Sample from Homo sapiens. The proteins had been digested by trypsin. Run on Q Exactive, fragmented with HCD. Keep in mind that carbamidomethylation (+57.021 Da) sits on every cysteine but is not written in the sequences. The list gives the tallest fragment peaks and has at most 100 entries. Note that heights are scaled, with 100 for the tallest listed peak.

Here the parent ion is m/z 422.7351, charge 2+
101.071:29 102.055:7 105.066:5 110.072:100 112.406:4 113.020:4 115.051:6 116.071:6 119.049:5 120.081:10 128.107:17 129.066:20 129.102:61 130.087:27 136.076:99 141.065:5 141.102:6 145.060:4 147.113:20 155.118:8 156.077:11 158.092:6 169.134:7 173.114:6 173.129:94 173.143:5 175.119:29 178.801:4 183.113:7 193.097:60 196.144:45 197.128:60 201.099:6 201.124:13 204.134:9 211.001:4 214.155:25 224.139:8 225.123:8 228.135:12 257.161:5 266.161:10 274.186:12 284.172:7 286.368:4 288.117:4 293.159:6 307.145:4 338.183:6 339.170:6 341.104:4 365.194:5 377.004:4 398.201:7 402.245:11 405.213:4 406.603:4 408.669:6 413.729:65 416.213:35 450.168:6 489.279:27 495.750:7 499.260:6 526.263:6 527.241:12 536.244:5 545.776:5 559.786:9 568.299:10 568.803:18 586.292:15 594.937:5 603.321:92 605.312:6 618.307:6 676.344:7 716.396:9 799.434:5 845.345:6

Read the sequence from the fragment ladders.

The precursor has m/z 422.7351 and charge 2+, which gives a neutral mass of 843.456 Da.

y ladder, starting at 19.018 for water plus a proton, read from the C-terminus:
y1 175.119: +156.101 = R
y2 274.186: +99.067 = V
y3 402.245: +128.059 = Q
y4 489.279: +87.034 = S
y5 603.321: +114.042 = N
y6 716.396: +113.075 = L/I
Intact peptide (MH+) less the final y ion: 128.07 = Q

Matched to QINSQVR, 843.456 Da calc. The mass differences alone cannot distinguish L from I.

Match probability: 0.99
Fragment assignments: a1 101.07, y1-NH3 158.09, y1 175.12, a2 214.16, b2-H2O 224.14, b2-NH3 225.12, y2-NH3 257.16, y2 274.19, y5-H2O^2 293.16, b3-H2O 338.18, b3-NH3 339.17, y3 402.25, precursor-H2O^2 413.73, y4 489.28, y5-NH3 586.29, y5 603.32, y6 716.40